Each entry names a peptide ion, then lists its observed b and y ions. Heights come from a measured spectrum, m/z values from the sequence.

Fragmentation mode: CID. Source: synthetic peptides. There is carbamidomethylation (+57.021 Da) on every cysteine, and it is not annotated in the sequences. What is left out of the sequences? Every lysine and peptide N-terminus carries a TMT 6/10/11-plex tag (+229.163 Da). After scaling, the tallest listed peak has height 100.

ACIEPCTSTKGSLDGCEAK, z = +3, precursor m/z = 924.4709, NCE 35
301.207	3	b1
376.276	7	y1
447.313	10	y2
461.238	11	b2
574.322	9	b3
576.355	3	y3
703.365	40	b4
736.386	3	y4
761.919	5	y10++
793.408	69	y5
803.920	7	b10++
812.442	7	y11++
832.431	8	b11++
855.958	6	y12++
875.947	6	b12++
906.482	7	y13++
908.435	8	y6
932.489	2	b13++
960.448	2	b6
986.498	2	y14++
990.003	100	b14++
1018.513	4	b15++
1021.519	3	y7
1035.024	53	y15++
1061.496	2	b7
1098.529	2	b16++
1099.545	11	y16++
1108.551	4	y8
1148.528	4	b8
1156.087	5	y17++
1163.050	4	b17++
1165.572	9	y9
1198.568	6	b18++
1249.575	2	b9

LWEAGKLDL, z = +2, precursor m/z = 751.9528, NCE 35
343.254	8	b1
529.334	5	b2
572.350	9	b6++
628.892	10	b7++
658.376	11	b3
686.405	100	b8++
717.471	1	y4
729.413	5	b4
774.492	5	y5
786.435	1	b5
845.529	12	y6
974.572	7	y7
1160.651	12	y8

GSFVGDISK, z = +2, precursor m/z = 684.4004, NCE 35
287.192	6	b1
346.213	5	y4++
374.224	10	b2
374.724	3	y5++
376.276	36	y1
463.308	22	y2
521.292	27	b3
576.392	99	y3
620.361	30	b4
677.382	4	b5
691.419	4	y4
748.440	44	y5
792.409	100	b6
847.509	21	y6
905.493	12	b7
992.525	18	b8
994.577	8	y7
1081.609	95	y8

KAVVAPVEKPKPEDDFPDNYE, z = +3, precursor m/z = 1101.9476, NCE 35
379.270	2	b3++
428.805	2	b4++
464.323	3	b5++
562.384	3	b7++
587.428	9	b1
637.246	18	y5
658.465	5	b2
757.534	15	b3
784.315	24	y6
805.534	44	b9++
854.060	5	b10++
856.602	18	b4
899.342	5	y7
927.639	29	b5
1014.369	3	y8
1024.692	3	b6
1026.520	14	y13++
1032.689	53	b11++
1081.216	6	b12++
1123.760	5	b7
1145.737	14	b13++
1189.102	12	y16++
1203.250	23	b14++
1224.620	8	y17++
1240.464	9	y10
1252.803	15	b8
1260.764	100	b15++
1274.155	3	y18++
1323.689	3	y19++
1334.298	18	b16++
1359.207	3	y20++
1440.338	3	b18++
1497.359	3	b19++
1610.061	3	b9
1694.775	8	y12

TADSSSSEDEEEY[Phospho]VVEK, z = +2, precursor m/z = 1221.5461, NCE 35
376.276	24	y1
402.255	7	b2
505.318	21	y2
517.282	91	b3
604.314	37	b4
691.346	20	b5
703.455	15	y4
724.823	11	y9++
778.378	14	b6
789.345	12	y10++
865.410	8	b7
876.377	3	y12++
946.485	29	y5
963.409	2	y14++
994.453	22	b8
1020.922	3	y15++
1056.441	5	y16++
1075.527	15	y6
1109.480	100	b9
1204.570	23	y7
1238.522	16	b10
1333.613	6	y8
1367.565	20	b11
1448.640	23	y9
1496.607	12	b12
1577.682	3	y10
1664.714	11	y11
1739.637	10	b13
1751.746	10	y12
1838.778	21	y13
1925.810	54	y14
1937.774	10	b15

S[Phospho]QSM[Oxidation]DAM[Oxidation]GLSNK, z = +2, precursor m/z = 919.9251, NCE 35
376.276	16	y1
397.169	9	b1
490.319	12	y2
525.227	4	b2
577.351	25	y3
612.259	3	b3
657.815	3	y10++
690.435	7	y4
747.456	28	y5
759.295	6	b4
874.322	78	b5
894.492	10	y6
945.359	7	b6
965.529	100	y7
1080.556	15	y8
1092.394	8	b7
1149.416	3	b8
1227.591	5	y9
1262.500	8	b9
1314.623	8	y10
1442.682	6	y11
1463.574	6	b11

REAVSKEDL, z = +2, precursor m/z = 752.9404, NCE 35
386.271	2	b1
515.314	1	b2
565.358	3	b6++
586.351	1	b3
629.880	11	b7++
685.419	2	b4
687.393	100	b8++
733.429	1	y4
820.461	2	y5
919.530	1	y6
990.567	2	y7
1119.609	2	y8
1258.752	1	b7

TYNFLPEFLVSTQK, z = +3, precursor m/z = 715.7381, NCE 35
331.218	4	b1
346.711	4	y4++
376.276	100	y1
396.245	4	y5++
494.281	4	b2
504.334	75	y2
526.321	4	y7++
590.842	2	y8++
605.382	34	y3
608.324	2	b3
639.369	12	y9++
692.414	64	y4
695.911	21	y10++
755.393	7	b4
791.482	20	y5
868.477	46	b5
904.567	5	y6
965.529	2	b6
1094.572	9	b7
1241.640	7	b8
1277.730	2	y9
1354.724	5	b9
1453.793	4	b10

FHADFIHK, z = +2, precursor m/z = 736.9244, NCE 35
350.684	1	b4++
376.276	54	y1
377.239	36	b1
444.761	4	y5++
513.335	46	y2
514.298	26	b2
549.290	20	b7++
585.335	16	b3
626.419	12	y3
700.362	100	b4
773.487	72	y4
847.430	20	b5
888.514	22	y5
959.551	24	y6
960.514	46	b6
1096.610	56	y7
1097.573	46	b7

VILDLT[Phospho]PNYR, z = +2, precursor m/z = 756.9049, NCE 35
329.239	11	b1
338.182	3	y2
442.323	5	b2
549.278	100	y4
555.407	6	b3
592.789	2	y9++
670.434	49	b4
730.292	10	y5
783.518	10	b5
843.376	15	y6
958.403	2	y7
964.532	2	b6
1071.487	3	y8
1175.627	2	b8
1184.571	4	y9
1338.691	2	b9